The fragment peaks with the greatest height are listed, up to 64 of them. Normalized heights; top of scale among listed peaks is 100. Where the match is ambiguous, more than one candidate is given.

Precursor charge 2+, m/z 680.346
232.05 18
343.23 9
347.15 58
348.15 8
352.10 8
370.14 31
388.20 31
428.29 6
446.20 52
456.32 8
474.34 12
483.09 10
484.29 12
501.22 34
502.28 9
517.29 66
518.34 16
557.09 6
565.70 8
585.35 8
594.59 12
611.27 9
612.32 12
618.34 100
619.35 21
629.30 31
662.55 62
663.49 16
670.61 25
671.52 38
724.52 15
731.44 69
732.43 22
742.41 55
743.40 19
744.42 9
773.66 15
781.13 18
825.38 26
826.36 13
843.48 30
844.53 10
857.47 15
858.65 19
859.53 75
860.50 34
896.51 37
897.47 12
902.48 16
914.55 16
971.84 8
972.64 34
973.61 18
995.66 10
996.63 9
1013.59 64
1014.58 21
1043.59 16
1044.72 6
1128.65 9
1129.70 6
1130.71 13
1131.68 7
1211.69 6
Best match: D(+57.02)GSALQLTAVDGR, probability 0.45; or (+57.02)-DGSALQLTAVDGR, probability 0.40
The doubt is over which residue is modified.
Peak labels, assuming the first:
y2 232.05
y3 347.15
b4-H2O 370.14
b4 388.20
y4-H2O 428.29
y4 446.20
b5 501.22
b5 13C 502.28
y5 517.29
y5 13C 518.34
y11-H2O^2 557.09
y12^2 594.59
b6-H2O 611.27
b6-NH3 612.32
y6 618.34
y6 13C 619.35
b6 629.30
parent-H2O^2 671.52
y7 731.44
y7 13C 732.43
b7 742.41
b7 13C 743.40
b8-H2O 825.38
b8-H2O 13C 826.36
b8 843.48
b8 13C 844.53
y8 859.53
y8 13C 860.50
b9-H2O 896.51
b9 914.55
y9 972.64
y9 13C 973.61
b10 1013.59
b10 13C 1014.58
y10 1043.59
y10 13C 1044.72
b11 1128.65
b11 13C 1129.70
y11 1130.71
y11 13C 1131.68

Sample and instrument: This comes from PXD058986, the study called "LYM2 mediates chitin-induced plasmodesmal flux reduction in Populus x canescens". Sampled organism(s): Populus tremula x Populus alba. Sample details: strain: INRA 717-1B4; material: leaf; extract: chitin bead affinity pull-down, SDS-PAGE gel slice in-gel tryptic digest. Enzymatic digestion was performed using trypsin. Measurements were performed with LTQ Orbitrap Velos as the instrument. Fragment masses are of low resolution, good to about 0.5 m/z.